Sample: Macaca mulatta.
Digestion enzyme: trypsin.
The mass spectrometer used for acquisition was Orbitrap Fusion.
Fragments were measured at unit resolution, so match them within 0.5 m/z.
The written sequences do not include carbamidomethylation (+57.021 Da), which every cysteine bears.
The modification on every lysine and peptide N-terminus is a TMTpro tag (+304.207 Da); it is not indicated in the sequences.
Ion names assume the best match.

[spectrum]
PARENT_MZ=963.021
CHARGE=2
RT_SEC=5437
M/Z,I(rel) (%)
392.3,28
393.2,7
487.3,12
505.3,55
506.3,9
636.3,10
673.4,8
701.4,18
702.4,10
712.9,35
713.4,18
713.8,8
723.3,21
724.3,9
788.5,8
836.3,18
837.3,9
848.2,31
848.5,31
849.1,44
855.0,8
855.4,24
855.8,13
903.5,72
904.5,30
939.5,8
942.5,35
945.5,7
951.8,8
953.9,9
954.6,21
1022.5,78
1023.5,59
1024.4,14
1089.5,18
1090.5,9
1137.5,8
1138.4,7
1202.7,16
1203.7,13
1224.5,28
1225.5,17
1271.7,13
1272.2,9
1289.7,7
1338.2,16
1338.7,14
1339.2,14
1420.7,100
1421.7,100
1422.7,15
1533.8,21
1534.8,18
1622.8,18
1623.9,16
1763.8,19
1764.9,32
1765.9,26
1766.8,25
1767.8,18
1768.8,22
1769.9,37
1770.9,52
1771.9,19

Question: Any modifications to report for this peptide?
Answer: Negative.

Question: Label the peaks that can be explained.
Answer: 636.3 y5+; 723.3 y6+ +S; 836.3 y7+ +L; 1022.5 y9+ +SV; 1137.5 y10+ +D; 1224.5 y11+ +S; 1420.7 y13+ +PV; 1533.8 y14+ +L; 392.3 b1+ +S; 505.3 b2+ +L; 701.4 b4+ +PV; 788.5 b5+ +S; 903.5 b6+ +D; 1089.5 b8+ +SV; 1202.7 b9+ +L; 1289.7 b10+ +S; 1622.8 b13+ +GFE; 487.3 b2-H2O+; 1271.7 b10-H2O+; 673.4 a4+; 953.9 p-H2O++; 393.2 b1+ isotope; 506.3 b2+ isotope; 702.4 b4+ isotope; 724.3 y6+ isotope; 837.3 y7+ isotope; 904.5 b6+ isotope; 1023.5 y9+ isotope; 1090.5 b8+ isotope; 1138.4 y10+ isotope; 1203.7 b9+ isotope; 1225.5 y11+ isotope; 1421.7 y13+ isotope; 1534.8 y14+ isotope; 1623.9 b13+ isotope

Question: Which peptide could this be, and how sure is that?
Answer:
- SLPVSDSVLSGFEQR | 0.99

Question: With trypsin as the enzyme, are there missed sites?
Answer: No site was missed.

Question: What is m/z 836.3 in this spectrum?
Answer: The peak at m/z 836.3 is y7+: the last 7 residues (LSGFEQR), charge 1+.

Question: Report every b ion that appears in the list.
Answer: b1, b2, b4, b5, b6, b8, b9, b10 and b13.

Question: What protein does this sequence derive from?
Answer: Complement component C8 gamma chain (C8G, F7GRA6), residues 154 to 168; the same sequence is also encoded elsewhere (other genes: 1).